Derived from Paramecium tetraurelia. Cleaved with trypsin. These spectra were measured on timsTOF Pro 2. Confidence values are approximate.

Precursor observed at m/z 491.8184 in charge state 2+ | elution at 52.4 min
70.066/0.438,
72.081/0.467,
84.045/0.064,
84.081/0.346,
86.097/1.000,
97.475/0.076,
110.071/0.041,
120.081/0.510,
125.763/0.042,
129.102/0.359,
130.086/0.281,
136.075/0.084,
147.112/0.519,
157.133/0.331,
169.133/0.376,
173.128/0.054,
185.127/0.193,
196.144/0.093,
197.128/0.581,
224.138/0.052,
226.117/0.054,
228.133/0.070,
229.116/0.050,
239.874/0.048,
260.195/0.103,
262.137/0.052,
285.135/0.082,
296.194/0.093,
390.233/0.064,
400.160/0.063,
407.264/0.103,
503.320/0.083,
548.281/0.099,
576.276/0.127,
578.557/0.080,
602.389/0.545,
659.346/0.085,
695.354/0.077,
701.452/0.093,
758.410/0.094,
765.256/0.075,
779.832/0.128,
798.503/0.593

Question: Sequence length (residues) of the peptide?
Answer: Peptide length = 10 residues.

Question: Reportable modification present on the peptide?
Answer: None.

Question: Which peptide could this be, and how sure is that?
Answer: ALPVVLGVSK (firm)

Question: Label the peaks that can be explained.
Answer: 70.07 imm(P), 72.08 imm(V), 84.08 imm(K-NH3), 86.10 imm(L/I), 129.10 y1-H2O, 130.09 y1-NH3, 147.11 y1, 157.13 a2, 169.13 int(PV-CO), 185.13 b2, 197.13 int(PV), 296.19 int(PVV), 390.23 y4, 503.32 y5, 602.39 y6, 701.45 y7, 798.50 y8

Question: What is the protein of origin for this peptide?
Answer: UTP-monosaccharide-1-phosphate uridylyltransferase (GSPATT00032995001, A0BX75), residues 262 to 271.

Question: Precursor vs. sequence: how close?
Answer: Referenced to the computed m/z of 491.8184, the error is 0.0 ppm.

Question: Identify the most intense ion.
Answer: Assignment for m/z 86.097: imm(L/I), i.e. the immonium ion of leucine or isoleucine.

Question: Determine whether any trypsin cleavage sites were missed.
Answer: No, none.